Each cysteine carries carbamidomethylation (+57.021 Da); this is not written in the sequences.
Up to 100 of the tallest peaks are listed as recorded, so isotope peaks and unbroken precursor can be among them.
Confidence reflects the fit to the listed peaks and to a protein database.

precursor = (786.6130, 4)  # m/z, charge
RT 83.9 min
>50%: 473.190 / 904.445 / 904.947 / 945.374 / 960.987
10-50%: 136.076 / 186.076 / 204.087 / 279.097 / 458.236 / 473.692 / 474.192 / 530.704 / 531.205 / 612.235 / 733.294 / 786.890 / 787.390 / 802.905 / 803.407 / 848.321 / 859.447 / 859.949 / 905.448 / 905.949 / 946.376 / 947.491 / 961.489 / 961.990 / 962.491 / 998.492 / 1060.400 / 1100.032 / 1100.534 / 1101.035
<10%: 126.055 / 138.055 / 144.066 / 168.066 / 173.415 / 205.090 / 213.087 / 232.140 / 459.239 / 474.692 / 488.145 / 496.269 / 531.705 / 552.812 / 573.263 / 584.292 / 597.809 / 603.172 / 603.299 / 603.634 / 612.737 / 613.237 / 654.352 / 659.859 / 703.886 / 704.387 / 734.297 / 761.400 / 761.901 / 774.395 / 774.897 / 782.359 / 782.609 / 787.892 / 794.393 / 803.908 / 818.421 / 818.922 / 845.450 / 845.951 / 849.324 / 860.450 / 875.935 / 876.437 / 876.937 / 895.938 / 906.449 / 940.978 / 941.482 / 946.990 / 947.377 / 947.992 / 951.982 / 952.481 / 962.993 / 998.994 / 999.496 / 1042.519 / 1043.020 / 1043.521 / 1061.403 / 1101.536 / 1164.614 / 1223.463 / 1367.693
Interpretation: TLVRPS(hexnac)EHALVDNDGLYDPDCDPEGR
Match probability: 55%
Could also be: TLVRPSEHALVDN(hexnac)DGLYDPDCDPEGR 10%
Precursor neutral mass: 3142.423 Da
Fragment annotation, taking the likeliest candidate: Imm-Y 136.08 | int. DP 213.09 | y2 232.14 | int. YD 279.10 | y4 458.24 | y4 isotope 459.24 | y8++ 473.19 | y8++ isotope 473.69 | y8++ 2nd isotope 474.19 | y8++ 3rd isotope 474.69 | int. DPDC 488.15 | y9++ 530.70 | y9++ isotope 531.21 | y9++ 2nd isotope 531.71 | y5 573.26 | b14+++ 584.29 | b9++ 597.81 | b15+++ 603.30 | b15+++ isotope 603.63 | y10++ 612.24 | y10++ isotope 612.74 | y10++ 2nd isotope 613.24 | b10++ 654.35 | b11++ 703.89 | b11++ isotope 704.39 | y6 733.29 | y6 isotope 734.30 | b12++ 761.40 | b12++ isotope 761.90 | p-NH3++++ 782.36 | p-NH3++++ isotope 782.61 | b13++ 818.42 | b13++ isotope 818.92 | y7 848.32 | y7 isotope 849.32 | b14++ 875.94 | b14++ isotope 876.44 | b14++ 2nd isotope 876.94 | b15-NH3++ 895.94 | b15++ 904.45 | b15++ isotope 904.95 | b15++ 2nd isotope 905.45 | b15++ 3rd isotope 905.95 | y8 945.37 | y8 isotope 946.38 | y8 2nd isotope 947.38 | b16-H2O++ 951.98 | b16-NH3++ 952.48 | b16++ 960.99 | b16++ isotope 961.49 | b16++ 2nd isotope 961.99 | b16++ 3rd isotope 962.49 | b17++ 1042.52 | b17++ isotope 1043.02 | b17++ 2nd isotope 1043.52 | y9 1060.40 | y9 isotope 1061.40 | b18++ 1100.03 | b18++ isotope 1100.53 | b18++ 2nd isotope 1101.04 | b18++ 3rd isotope 1101.54 | y10 1223.46

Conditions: The biological source of the sample is Homo sapiens. The study probes the ovarian cancer O-glycoproteome for Tn-carrying glycopeptides that bind the dendritic cell lectin MGL, using lectin weak affinity chromatography with MGL or VVA on glycoengineered ovarian cancer cells (COSMC knockout SimpleCells) and tumor tissues. These runs are VVA-enriched glycopeptides from total cell lysate or secretome of two ovarian cancer cell lines. The sample: strain: OVCAR-3; material: total cell lysate; genotype: COSMC knockout (SimpleCell); medium: RPMI 1640 with 10% fetal calf serum; health: ovarian cancer; extract: VVA lectin weak affinity chromatography Tn-glycopeptide enrichment. Cleaved with trypsin. Instrument used: Orbitrap Fusion. Fragmentation used: HCD.